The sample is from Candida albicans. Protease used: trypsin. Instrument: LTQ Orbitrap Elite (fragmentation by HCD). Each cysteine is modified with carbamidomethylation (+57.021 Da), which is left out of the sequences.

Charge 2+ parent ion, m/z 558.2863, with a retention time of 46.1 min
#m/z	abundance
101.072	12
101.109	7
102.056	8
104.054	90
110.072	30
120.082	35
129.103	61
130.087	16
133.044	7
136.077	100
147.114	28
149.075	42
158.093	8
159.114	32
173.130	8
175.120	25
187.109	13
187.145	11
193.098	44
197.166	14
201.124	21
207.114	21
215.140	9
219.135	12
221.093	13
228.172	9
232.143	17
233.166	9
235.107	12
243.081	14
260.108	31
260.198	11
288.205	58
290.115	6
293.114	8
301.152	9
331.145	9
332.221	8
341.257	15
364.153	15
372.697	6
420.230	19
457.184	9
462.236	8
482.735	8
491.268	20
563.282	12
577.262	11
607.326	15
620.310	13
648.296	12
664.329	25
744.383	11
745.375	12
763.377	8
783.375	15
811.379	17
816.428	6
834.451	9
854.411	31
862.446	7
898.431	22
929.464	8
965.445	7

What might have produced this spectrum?
* SVNAHGFDIR | confident

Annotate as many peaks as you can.
Imm-H (110.072); Imm-F (120.082); y1-NH3 (158.093); a2 (159.114); y1 (175.120); b2 (187.109); y2 (288.205); b3 (301.152); y6++ (372.697); int. HGFD (457.184); y5 (607.326); y6 (744.383); y8 (929.464)

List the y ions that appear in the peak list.
y1, y2, y5, y6 and y8.